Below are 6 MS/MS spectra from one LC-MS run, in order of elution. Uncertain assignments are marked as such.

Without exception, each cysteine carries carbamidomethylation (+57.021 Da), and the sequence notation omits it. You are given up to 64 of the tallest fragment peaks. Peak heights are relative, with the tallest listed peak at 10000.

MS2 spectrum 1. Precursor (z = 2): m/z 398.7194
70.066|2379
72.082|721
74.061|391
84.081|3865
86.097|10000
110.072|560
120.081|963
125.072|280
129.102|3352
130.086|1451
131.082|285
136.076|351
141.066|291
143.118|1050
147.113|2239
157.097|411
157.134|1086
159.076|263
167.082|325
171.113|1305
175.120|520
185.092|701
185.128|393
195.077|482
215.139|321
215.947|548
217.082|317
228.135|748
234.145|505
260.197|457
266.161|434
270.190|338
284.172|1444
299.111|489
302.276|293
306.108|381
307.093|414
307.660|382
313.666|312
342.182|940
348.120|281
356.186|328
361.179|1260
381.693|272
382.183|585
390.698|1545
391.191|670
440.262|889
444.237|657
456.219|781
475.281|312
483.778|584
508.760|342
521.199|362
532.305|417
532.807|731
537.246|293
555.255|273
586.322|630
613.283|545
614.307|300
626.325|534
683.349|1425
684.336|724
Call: LGGLGDHK
Confidence in the match: 0.99
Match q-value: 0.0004
Annotation:
70.066|2379 unassigned
72.082|721 unassigned
74.061|391 unassigned
84.081|3865 K-NH3 immonium
86.097|10000 L/I immonium
110.072|560 H immonium
120.081|963 unassigned
125.072|280 unassigned
129.102|3352 y1-H2O
130.086|1451 y1-NH3
131.082|285 unassigned
136.076|351 unassigned
141.066|291 unassigned
143.118|1050 a2
147.113|2239 y1
157.097|411 unassigned
157.134|1086 unassigned
159.076|263 unassigned
167.082|325 unassigned
171.113|1305 b2
175.120|520 unassigned
185.092|701 unassigned
185.128|393 unassigned
195.077|482 unassigned
215.139|321 unassigned
215.947|548 unassigned
217.082|317 unassigned
228.135|748 b3
234.145|505 unassigned
260.197|457 unassigned
266.161|434 y2-H2O
270.190|338 unassigned
284.172|1444 y2
299.111|489 unassigned
302.276|293 unassigned
306.108|381 unassigned
307.093|414 unassigned
307.660|382 unassigned
313.666|312 y6²⁺
342.182|940 unassigned
348.120|281 unassigned
356.186|328 unassigned
361.179|1260 unassigned
381.693|272 unassigned
382.183|585 unassigned
390.698|1545 unassigned
391.191|670 unassigned
440.262|889 unassigned
444.237|657 unassigned
456.219|781 y4
475.281|312 unassigned
483.778|584 unassigned
508.760|342 unassigned
521.199|362 unassigned
532.305|417 unassigned
532.807|731 unassigned
537.246|293 unassigned
555.255|273 unassigned
586.322|630 unassigned
613.283|545 unassigned
614.307|300 unassigned
626.325|534 y6
683.349|1425 y7
684.336|724 unassigned

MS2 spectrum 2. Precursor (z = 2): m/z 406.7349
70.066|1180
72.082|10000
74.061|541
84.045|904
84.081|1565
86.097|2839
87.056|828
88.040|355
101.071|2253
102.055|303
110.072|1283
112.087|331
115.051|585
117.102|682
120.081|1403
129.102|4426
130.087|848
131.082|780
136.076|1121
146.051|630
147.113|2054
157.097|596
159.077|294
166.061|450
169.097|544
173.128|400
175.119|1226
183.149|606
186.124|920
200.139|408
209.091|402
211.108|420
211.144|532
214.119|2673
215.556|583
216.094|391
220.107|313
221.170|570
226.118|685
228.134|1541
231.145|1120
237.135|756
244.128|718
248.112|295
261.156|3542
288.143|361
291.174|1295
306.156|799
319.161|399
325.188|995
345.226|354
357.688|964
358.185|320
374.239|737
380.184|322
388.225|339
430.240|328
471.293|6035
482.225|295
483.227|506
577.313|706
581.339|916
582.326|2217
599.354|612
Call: GGVQPLNK
Confidence in the match: 0.99
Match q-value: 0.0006
Annotation:
70.066|1180 P immonium
72.082|10000 V immonium
74.061|541 unassigned
84.045|904 Q-NH3 immonium
84.081|1565 K-NH3 immonium
86.097|2839 L/I immonium
87.056|828 a2
88.040|355 unassigned
101.071|2253 Q immonium
102.055|303 unassigned
110.072|1283 unassigned
112.087|331 unassigned
115.051|585 b2
117.102|682 unassigned
120.081|1403 unassigned
129.102|4426 y1-H2O
130.087|848 y1-NH3
131.082|780 unassigned
136.076|1121 unassigned
146.051|630 unassigned
147.113|2054 y1
157.097|596 internal-GV
159.077|294 unassigned
166.061|450 unassigned
169.097|544 unassigned
173.128|400 unassigned
175.119|1226 unassigned
183.149|606 internal-PL-CO
186.124|920 a3
200.139|408 internal-VQ-CO
209.091|402 unassigned
211.108|420 unassigned
211.144|532 internal-PL
214.119|2673 b3
215.556|583 unassigned
216.094|391 unassigned
220.107|313 unassigned
221.170|570 unassigned
226.118|685 internal-QP
228.134|1541 internal-VQ
231.145|1120 unassigned
237.135|756 unassigned
244.128|718 y2-NH3
248.112|295 unassigned
261.156|3542 y2
288.143|361 unassigned
291.174|1295 unassigned
306.156|799 unassigned
319.161|399 unassigned
325.188|995 internal-VQP
345.226|354 unassigned
357.688|964 unassigned
358.185|320 unassigned
374.239|737 y3
380.184|322 unassigned
388.225|339 unassigned
430.240|328 unassigned
471.293|6035 y4
482.225|295 unassigned
483.227|506 unassigned
577.313|706 unassigned
581.339|916 unassigned
582.326|2217 y5-NH3
599.354|612 y5

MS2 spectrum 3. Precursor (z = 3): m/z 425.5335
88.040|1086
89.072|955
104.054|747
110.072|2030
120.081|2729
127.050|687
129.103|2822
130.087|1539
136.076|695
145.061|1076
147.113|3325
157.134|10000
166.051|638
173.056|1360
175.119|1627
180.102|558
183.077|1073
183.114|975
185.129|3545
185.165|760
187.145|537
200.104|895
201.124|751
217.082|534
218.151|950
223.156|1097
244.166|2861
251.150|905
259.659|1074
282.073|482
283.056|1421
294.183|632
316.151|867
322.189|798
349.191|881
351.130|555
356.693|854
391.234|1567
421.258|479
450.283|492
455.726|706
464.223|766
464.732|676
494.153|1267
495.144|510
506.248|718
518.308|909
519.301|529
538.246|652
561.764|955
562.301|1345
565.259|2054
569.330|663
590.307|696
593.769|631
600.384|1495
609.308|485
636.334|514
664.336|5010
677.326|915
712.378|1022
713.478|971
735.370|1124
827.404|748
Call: AQM(ox)TDFDRFK
Confidence in the match: 0.99
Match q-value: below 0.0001
Annotation:
88.040|1086 D immonium
89.072|955 unassigned
104.054|747 M immonium
110.072|2030 unassigned
120.081|2729 F immonium
127.050|687 unassigned
129.103|2822 y1-H2O
130.087|1539 y1-NH3
136.076|695 unassigned
145.061|1076 unassigned
147.113|3325 y1
157.134|10000 unassigned
166.051|638 unassigned
173.056|1360 unassigned
175.119|1627 unassigned
180.102|558 unassigned
183.077|1073 b2-NH3
183.114|975 unassigned
185.129|3545 unassigned
185.165|760 unassigned
187.145|537 unassigned
200.104|895 b2
201.124|751 unassigned
217.082|534 unassigned
218.151|950 unassigned
223.156|1097 unassigned
244.166|2861 unassigned
251.150|905 unassigned
259.659|1074 unassigned
282.073|482 unassigned
283.056|1421 unassigned
294.183|632 y2
316.151|867 unassigned
322.189|798 unassigned
349.191|881 unassigned
351.130|555 unassigned
356.693|854 y5²⁺
391.234|1567 unassigned
421.258|479 unassigned
450.283|492 y3
455.726|706 y7-H2O²⁺
464.223|766 unassigned
464.732|676 y7²⁺
494.153|1267 unassigned
495.144|510 unassigned
506.248|718 y8-CH4SO²⁺
518.308|909 unassigned
519.301|529 unassigned
538.246|652 y8²⁺
561.764|955 unassigned
562.301|1345 unassigned
565.259|2054 unassigned
569.330|663 unassigned
590.307|696 unassigned
593.769|631 y9-NH3²⁺
600.384|1495 unassigned
609.308|485 unassigned
636.334|514 unassigned
664.336|5010 unassigned
677.326|915 unassigned
712.378|1022 y5
713.478|971 unassigned
735.370|1124 unassigned
827.404|748 y6

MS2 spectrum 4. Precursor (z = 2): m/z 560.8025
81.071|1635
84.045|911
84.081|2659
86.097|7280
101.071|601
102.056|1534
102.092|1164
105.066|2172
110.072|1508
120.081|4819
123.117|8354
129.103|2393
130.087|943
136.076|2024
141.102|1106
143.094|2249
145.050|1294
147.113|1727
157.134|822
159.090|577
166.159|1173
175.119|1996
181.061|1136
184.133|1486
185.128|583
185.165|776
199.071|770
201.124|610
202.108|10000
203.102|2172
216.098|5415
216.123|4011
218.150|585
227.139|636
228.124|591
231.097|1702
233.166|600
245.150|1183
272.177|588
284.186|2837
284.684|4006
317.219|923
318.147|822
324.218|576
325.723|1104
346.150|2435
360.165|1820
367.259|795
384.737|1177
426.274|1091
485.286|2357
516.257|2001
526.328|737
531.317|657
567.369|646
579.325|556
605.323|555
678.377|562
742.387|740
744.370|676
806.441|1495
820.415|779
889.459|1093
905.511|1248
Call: SQVGAFVDGLK
Confidence in the match: 0.99
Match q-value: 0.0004
Annotation:
81.071|1635 unassigned
84.045|911 Q-NH3 immonium
84.081|2659 K-NH3 immonium
86.097|7280 L/I immonium
101.071|601 Q immonium
102.056|1534 unassigned
102.092|1164 unassigned
105.066|2172 unassigned
110.072|1508 unassigned
120.081|4819 F immonium
123.117|8354 unassigned
129.103|2393 y1-H2O
130.087|943 y1-NH3
136.076|2024 unassigned
141.102|1106 unassigned
143.094|2249 unassigned
145.050|1294 unassigned
147.113|1727 y1
157.134|822 unassigned
159.090|577 unassigned
166.159|1173 unassigned
175.119|1996 unassigned
181.061|1136 unassigned
184.133|1486 unassigned
185.128|583 unassigned
185.165|776 unassigned
199.071|770 b2-NH3
201.124|610 unassigned
202.108|10000 unassigned
203.102|2172 unassigned
216.098|5415 b2
216.123|4011 unassigned
218.150|585 unassigned
227.139|636 unassigned
228.124|591 unassigned
231.097|1702 unassigned
233.166|600 unassigned
245.150|1183 unassigned
272.177|588 unassigned
284.186|2837 unassigned
284.684|4006 unassigned
317.219|923 y3
318.147|822 unassigned
324.218|576 unassigned
325.723|1104 unassigned
346.150|2435 unassigned
360.165|1820 unassigned
367.259|795 unassigned
384.737|1177 unassigned
426.274|1091 unassigned
485.286|2357 unassigned
516.257|2001 unassigned
526.328|737 unassigned
531.317|657 y5
567.369|646 unassigned
579.325|556 unassigned
605.323|555 unassigned
678.377|562 y6
742.387|740 unassigned
744.370|676 unassigned
806.441|1495 y8
820.415|779 unassigned
889.459|1093 unassigned
905.511|1248 y9

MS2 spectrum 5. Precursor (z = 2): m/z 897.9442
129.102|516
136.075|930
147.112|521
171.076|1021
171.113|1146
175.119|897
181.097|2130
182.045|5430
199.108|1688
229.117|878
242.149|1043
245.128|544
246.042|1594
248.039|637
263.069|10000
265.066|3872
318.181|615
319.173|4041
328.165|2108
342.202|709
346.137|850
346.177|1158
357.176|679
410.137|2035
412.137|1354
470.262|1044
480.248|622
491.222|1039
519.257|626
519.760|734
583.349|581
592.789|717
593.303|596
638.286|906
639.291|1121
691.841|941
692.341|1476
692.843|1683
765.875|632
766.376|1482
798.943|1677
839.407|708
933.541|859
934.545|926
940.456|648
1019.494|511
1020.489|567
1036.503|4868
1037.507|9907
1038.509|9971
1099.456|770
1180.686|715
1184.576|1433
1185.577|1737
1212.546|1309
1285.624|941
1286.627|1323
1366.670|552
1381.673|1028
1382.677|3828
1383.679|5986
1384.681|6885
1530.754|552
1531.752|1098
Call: IDLQIIEM(ox)VEDGFEK
Confidence in the match: 0.90
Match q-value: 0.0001
Annotation:
129.102|516 y1-H2O
136.075|930 unassigned
147.112|521 y1
171.076|1021 unassigned
171.113|1146 unassigned
175.119|897 unassigned
181.097|2130 unassigned
182.045|5430 unassigned
199.108|1688 unassigned
229.117|878 b2
242.149|1043 unassigned
245.128|544 unassigned
246.042|1594 unassigned
248.039|637 unassigned
263.069|10000 unassigned
265.066|3872 unassigned
318.181|615 unassigned
319.173|4041 unassigned
328.165|2108 unassigned
342.202|709 b3
346.137|850 unassigned
346.177|1158 unassigned
357.176|679 unassigned
410.137|2035 unassigned
412.137|1354 unassigned
470.262|1044 b4
480.248|622 y4
491.222|1039 unassigned
519.257|626 unassigned
519.760|734 unassigned
583.349|581 b5
592.789|717 unassigned
593.303|596 unassigned
638.286|906 unassigned
639.291|1121 unassigned
691.841|941 unassigned
692.341|1476 unassigned
692.843|1683 unassigned
765.875|632 unassigned
766.376|1482 unassigned
798.943|1677 unassigned
839.407|708 unassigned
933.541|859 unassigned
934.545|926 unassigned
940.456|648 unassigned
1019.494|511 unassigned
1020.489|567 unassigned
1036.503|4868 unassigned
1037.507|9907 unassigned
1038.509|9971 unassigned
1099.456|770 y9
1180.686|715 unassigned
1184.576|1433 unassigned
1185.577|1737 unassigned
1212.546|1309 y10
1285.624|941 unassigned
1286.627|1323 unassigned
1366.670|552 unassigned
1381.673|1028 unassigned
1382.677|3828 unassigned
1383.679|5986 unassigned
1384.681|6885 unassigned
1530.754|552 unassigned
1531.752|1098 unassigned

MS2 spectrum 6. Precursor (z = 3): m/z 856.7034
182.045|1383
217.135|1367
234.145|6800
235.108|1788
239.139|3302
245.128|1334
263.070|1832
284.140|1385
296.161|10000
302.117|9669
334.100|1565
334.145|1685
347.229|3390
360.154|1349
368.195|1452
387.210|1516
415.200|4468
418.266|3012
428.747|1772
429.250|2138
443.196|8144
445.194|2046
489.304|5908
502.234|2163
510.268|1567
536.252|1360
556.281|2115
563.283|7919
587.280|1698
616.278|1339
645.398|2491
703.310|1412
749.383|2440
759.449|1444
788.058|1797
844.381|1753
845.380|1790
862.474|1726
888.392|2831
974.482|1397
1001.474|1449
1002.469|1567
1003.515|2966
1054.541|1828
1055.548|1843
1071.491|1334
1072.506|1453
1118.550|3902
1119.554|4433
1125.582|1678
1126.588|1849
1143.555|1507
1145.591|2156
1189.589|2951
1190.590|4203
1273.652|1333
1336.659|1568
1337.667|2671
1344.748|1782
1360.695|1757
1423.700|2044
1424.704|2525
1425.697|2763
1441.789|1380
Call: SEEEFSTYM(ox)GDMPWLSVPFDGK
Confidence in the match: 0.30
Next best: SEEEFSTYMGDM(ox)PWLSVPFDGK (confidence 0.30)
Annotation under the best match:
182.045|1383 unassigned
217.135|1367 unassigned
234.145|6800 unassigned
235.108|1788 unassigned
239.139|3302 unassigned
245.128|1334 unassigned
263.070|1832 unassigned
284.140|1385 unassigned
296.161|10000 unassigned
302.117|9669 unassigned
334.100|1565 unassigned
334.145|1685 unassigned
347.229|3390 unassigned
360.154|1349 unassigned
368.195|1452 unassigned
387.210|1516 unassigned
415.200|4468 unassigned
418.266|3012 unassigned
428.747|1772 unassigned
429.250|2138 unassigned
443.196|8144 unassigned
445.194|2046 unassigned
489.304|5908 unassigned
502.234|2163 unassigned
510.268|1567 unassigned
536.252|1360 unassigned
556.281|2115 unassigned
563.283|7919 y5
587.280|1698 unassigned
616.278|1339 unassigned
645.398|2491 unassigned
703.310|1412 unassigned
749.383|2440 y7
759.449|1444 unassigned
788.058|1797 unassigned
844.381|1753 unassigned
845.380|1790 unassigned
862.474|1726 y8
888.392|2831 unassigned
974.482|1397 unassigned
1001.474|1449 unassigned
1002.469|1567 unassigned
1003.515|2966 unassigned
1054.541|1828 unassigned
1055.548|1843 unassigned
1071.491|1334 unassigned
1072.506|1453 unassigned
1118.550|3902 unassigned
1119.554|4433 unassigned
1125.582|1678 unassigned
1126.588|1849 unassigned
1143.555|1507 unassigned
1145.591|2156 y10
1189.589|2951 unassigned
1190.590|4203 unassigned
1273.652|1333 unassigned
1336.659|1568 unassigned
1337.667|2671 unassigned
1344.748|1782 unassigned
1360.695|1757 unassigned
1423.700|2044 unassigned
1424.704|2525 unassigned
1425.697|2763 unassigned
1441.789|1380 unassigned

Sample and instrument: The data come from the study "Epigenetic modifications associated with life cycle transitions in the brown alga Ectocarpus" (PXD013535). Source species: Ectocarpus siliculosus. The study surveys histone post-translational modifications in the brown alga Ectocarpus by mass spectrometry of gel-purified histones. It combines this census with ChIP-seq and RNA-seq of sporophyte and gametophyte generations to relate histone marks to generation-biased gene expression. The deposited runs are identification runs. Recorded for this sample: strain: Ec32; material: histones from isolated nuclei; extract: acid-extracted histones, SDS-PAGE gel band, protease digest. Digestion of the proteins employed trypsin. Mass spectrometer Q Exactive HF-X, fragmentation HCD.